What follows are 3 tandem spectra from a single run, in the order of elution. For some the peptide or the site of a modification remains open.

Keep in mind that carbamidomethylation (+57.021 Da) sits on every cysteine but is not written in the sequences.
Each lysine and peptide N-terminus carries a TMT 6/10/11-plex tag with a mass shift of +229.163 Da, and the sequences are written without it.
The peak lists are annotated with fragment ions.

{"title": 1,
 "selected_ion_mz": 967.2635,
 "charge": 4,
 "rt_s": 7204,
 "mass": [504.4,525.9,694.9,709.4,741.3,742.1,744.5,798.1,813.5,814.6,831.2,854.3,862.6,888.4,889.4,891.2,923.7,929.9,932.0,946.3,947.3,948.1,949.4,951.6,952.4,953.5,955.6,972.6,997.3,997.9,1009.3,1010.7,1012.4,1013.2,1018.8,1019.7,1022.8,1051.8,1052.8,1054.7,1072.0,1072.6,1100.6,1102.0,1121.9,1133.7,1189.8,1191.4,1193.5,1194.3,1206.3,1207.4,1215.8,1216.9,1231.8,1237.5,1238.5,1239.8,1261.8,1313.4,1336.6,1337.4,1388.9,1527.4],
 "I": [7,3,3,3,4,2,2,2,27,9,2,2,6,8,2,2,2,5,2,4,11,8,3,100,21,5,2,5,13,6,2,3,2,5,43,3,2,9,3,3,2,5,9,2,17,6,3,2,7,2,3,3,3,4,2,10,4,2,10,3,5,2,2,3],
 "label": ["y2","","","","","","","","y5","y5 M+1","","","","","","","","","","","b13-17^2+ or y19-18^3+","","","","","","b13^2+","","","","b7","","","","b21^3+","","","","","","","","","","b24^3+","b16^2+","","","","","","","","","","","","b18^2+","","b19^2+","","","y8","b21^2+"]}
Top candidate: AM[Oxidation]EEMN[Deamidated]GKDLEGENIEIVFAKPPDQK
Estimated confidence: low, 60%
Competing matches: AMEEM[Oxidation]N[Deamidated]GKDLEGENIEIVFAKPPDQK (very low, 35%)
Same sequence; the site is what is uncertain.
Species: Homo sapiens

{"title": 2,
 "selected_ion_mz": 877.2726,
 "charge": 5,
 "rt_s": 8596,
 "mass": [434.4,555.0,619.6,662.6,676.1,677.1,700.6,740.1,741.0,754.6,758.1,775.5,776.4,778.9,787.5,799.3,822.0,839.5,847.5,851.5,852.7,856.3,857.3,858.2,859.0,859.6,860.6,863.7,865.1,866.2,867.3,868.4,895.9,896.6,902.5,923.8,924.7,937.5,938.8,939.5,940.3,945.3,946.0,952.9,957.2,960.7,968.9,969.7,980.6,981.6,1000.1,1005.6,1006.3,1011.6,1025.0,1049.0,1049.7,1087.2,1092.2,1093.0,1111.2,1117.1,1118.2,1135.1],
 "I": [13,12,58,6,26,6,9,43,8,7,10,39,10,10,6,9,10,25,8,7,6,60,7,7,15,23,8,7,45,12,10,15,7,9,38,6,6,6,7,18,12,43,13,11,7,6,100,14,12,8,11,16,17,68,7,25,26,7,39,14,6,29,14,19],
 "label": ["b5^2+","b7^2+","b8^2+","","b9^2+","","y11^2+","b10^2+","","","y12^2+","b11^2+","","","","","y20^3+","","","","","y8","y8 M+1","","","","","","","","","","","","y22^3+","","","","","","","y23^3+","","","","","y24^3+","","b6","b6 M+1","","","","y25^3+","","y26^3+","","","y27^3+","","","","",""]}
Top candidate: LHEEEIQELQAQIQEQHVQIDVDVSKPDLTAALR selected as M+1
Estimated confidence: moderate, 80%
Competing matches: something unlisted (very low, 20%)

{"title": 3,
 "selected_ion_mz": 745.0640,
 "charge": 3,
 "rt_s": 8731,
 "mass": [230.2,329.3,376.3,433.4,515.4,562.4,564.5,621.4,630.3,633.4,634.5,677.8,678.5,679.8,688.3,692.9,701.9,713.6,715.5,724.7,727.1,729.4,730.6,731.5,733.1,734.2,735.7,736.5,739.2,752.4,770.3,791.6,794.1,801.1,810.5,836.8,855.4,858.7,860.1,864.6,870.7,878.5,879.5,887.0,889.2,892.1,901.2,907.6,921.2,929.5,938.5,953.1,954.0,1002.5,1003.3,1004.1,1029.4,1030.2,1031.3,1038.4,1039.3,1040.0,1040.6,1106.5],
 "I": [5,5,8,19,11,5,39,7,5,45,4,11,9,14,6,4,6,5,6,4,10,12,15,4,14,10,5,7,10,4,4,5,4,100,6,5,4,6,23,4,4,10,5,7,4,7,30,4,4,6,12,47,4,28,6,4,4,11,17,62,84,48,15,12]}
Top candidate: unknown

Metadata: Organism: Homo sapiens. The protein sample was treated with trypsin for digestion. Instrument = Orbitrap Fusion Lumos; fragmentation = CID. Expect fragment mass errors of up to 0.5 m/z.